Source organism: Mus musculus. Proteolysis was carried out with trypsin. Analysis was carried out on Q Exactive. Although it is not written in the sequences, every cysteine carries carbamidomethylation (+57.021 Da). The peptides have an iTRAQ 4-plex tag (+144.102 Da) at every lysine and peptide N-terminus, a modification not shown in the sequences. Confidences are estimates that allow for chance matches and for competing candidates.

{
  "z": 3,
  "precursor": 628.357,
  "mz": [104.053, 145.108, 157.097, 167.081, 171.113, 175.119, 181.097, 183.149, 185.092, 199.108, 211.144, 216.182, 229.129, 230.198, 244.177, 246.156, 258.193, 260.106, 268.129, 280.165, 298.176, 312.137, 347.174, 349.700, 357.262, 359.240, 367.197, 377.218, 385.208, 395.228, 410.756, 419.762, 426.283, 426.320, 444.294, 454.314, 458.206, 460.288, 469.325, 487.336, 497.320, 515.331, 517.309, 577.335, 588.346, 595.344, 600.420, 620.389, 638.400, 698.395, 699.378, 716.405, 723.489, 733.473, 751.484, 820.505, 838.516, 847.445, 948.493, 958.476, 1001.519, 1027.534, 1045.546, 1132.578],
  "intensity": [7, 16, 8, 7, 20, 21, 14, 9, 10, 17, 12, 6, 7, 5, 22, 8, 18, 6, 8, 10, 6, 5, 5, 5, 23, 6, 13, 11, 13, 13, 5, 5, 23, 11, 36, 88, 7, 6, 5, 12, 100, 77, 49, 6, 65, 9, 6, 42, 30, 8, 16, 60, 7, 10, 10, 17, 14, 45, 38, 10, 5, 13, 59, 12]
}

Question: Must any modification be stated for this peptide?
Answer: The answer is no.

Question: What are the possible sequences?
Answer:
1. VPLPSLSPTMQAGTIAR (99%)

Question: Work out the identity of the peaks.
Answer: imm(M) = 104.053, cleaved tag = 145.108, internal PS-CO = 157.097, internal PS-H2O = 167.081, internal PT-CO = 171.113, y1 = 175.119, internal PT-H2O = 181.097, internal PL-CO = 183.149, internal PS = 185.092, internal PT = 199.108, internal PL = 211.144, a1 = 216.182, y2-NH3 = 229.129, b1 = 244.177, y2 = 246.156, internal MQ = 260.106, internal LPS-H2O = 280.165, internal LPS = 298.176, y7-H2O++ = 349.700, y3 = 359.240, internal PSLS = 385.208, internal PLPS = 395.228, a3 = 426.320, b3 = 454.314, internal PTMQ = 458.206, y4 = 460.288, y5 = 517.309, y6 = 588.346, internal PLPSLS = 595.344, b5-H2O = 620.389, b5 = 638.400, y7-H2O = 698.395, y7-NH3 = 699.378, y7 = 716.405, a6 = 723.489, b6-H2O = 733.473, b6 = 751.484, b7-H2O = 820.505, b7 = 838.516, y8 = 847.445, y9 = 948.493, y10-H2O = 1027.534, y10 = 1045.546, y11 = 1132.578

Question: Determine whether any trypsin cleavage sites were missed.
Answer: Count: 0.

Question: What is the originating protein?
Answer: Dihydrolipoyllysine-residue acetyltransferase component of pyruvate dehydrogenase complex, mitochondrial (Dlat, Q8BMF4), residues 93 to 109.